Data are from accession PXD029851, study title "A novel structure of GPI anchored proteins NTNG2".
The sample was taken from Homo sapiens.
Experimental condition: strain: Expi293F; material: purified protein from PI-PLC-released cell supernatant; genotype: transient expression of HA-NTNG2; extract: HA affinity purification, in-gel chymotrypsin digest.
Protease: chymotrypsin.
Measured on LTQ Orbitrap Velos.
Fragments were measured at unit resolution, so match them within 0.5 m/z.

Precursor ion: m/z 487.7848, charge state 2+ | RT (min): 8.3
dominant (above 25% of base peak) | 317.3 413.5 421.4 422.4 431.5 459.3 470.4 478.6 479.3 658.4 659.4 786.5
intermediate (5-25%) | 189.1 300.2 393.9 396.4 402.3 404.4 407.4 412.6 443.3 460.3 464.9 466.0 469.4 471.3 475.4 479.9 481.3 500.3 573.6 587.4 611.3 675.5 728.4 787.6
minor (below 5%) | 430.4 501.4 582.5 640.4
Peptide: TRLESAKGL
Assignment confidence: 0.99
Alternative assignments: none found
Theoretical neutral mass: 973.5556 Da
Protein match: Netrin-G2 (NTNG2, Q96CW9)
Location: 235-243
Observed mass: 973.555 Da
Order not shown by the fragments: T1-E4
Peak annotations:
y2	189.1
y3	317.3
y5	475.4
b4	500.3
b5	587.4
b6	658.4
b7	786.5
b7 2+	393.9
b8 2+	422.4
y3-NH3	300.2
b6-H2O	640.4
precursor-H2O 2+	478.6
b4 M+1	501.4
b6 M+1	659.4
b7 M+1	787.6